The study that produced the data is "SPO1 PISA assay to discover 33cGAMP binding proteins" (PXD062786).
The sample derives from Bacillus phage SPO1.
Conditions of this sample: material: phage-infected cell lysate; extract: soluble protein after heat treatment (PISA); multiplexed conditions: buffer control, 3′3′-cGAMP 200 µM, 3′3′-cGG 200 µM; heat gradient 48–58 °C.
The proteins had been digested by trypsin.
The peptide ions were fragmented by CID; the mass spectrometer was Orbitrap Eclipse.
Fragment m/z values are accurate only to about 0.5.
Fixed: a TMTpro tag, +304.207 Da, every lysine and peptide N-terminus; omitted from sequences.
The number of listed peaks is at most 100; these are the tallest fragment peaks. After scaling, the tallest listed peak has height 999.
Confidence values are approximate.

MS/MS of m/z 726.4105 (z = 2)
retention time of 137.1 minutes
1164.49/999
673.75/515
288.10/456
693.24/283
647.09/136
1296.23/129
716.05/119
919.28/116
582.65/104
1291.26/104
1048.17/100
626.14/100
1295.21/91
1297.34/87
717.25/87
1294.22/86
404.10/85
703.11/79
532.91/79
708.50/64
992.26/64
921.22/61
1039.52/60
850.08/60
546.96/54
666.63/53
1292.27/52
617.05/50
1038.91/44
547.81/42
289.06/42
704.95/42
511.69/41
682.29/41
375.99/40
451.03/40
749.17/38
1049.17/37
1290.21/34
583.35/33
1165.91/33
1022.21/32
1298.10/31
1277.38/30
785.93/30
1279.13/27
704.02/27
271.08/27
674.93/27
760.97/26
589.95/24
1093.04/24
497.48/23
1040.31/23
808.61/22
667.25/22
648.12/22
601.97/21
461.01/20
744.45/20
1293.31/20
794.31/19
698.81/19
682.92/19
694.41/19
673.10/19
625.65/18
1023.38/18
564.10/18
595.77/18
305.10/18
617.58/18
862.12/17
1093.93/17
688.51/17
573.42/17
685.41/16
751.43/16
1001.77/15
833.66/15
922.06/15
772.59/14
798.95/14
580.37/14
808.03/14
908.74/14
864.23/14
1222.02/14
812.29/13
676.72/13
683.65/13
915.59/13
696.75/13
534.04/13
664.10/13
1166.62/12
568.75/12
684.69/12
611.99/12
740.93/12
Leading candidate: VEGIFAAGDIR
Match confidence: 0.99
Mods: only the fixed ones; Formula: C59[13C]7H107N15[15N]2O19; Calculated monoisotopic mass: 1450.8105 Da; Matched intensity: 39%; Observed mass: 1450.806 Da
Matched peaks:
m/z 288.10: y2
m/z 601.97: y6
m/z 749.17: y7
m/z 919.28: y9
m/z 1048.17: y10
m/z 404.10: b1
m/z 532.91: b2
m/z 589.95: b3
m/z 703.11: b4
m/z 850.08: b5
m/z 921.22: b6
m/z 992.26: b7
m/z 1164.49: b9
m/z 1277.38: b10
m/z 375.99: a1
m/z 534.04: b2 iso1
m/z 704.02: b4 iso1
m/z 922.06: b6 iso1